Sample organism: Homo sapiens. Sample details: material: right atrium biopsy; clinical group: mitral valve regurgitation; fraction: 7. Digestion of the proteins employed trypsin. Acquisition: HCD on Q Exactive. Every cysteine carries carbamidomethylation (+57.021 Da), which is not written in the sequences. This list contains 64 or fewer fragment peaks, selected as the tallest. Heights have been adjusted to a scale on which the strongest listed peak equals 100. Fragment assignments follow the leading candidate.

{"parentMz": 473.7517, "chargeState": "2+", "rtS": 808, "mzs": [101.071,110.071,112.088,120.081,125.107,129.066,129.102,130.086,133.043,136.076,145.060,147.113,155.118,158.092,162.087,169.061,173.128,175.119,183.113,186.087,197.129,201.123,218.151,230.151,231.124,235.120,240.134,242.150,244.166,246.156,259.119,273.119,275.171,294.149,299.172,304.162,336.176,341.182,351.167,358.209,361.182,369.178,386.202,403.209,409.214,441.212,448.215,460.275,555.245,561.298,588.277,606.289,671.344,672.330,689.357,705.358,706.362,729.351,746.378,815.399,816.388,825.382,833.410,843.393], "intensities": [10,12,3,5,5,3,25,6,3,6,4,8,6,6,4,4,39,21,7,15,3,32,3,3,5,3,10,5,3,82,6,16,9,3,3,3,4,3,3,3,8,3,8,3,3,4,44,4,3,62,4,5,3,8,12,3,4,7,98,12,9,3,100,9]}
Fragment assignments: 175.119: y1+, 246.156: y2+, 361.182: y3+, 448.215: y4+, 561.298: y5+, 689.357: y6+, 746.378: y7+, 833.410: y8+, 201.123: b2+, 386.202: b4+, 158.092: y1-NH3+, 671.344: y6-H2O+, 672.330: y6-NH3+, 336.176: y6-H2O++, 729.351: y7-NH3+, 815.399: y8-H2O+, 816.388: y8-NH3+, 183.113: b2-H2O+, 240.134: b3-H2O+, 369.178: b4-NH3+, 173.128: a2+, 230.151: a3+, 358.209: a4+, 145.060: internal-SG, 186.087: internal-GQ, 242.150: internal-QL, 273.119: internal-SGQ, 299.172: internal-GQL, 101.071: Imm-Q, 112.088: Imm-R-NH3
Sequence: LSGQLSDAR [99%]
Chemical formula: C38H67N13O15; Share of listed intensity explained: 78%; Bonds covered: 8 of 8; Protein match: CUE domain-containing protein 2 (CUEDC2, Q9H467); Precursor neutral mass: 945.489 Da; Stretches of unproven order: none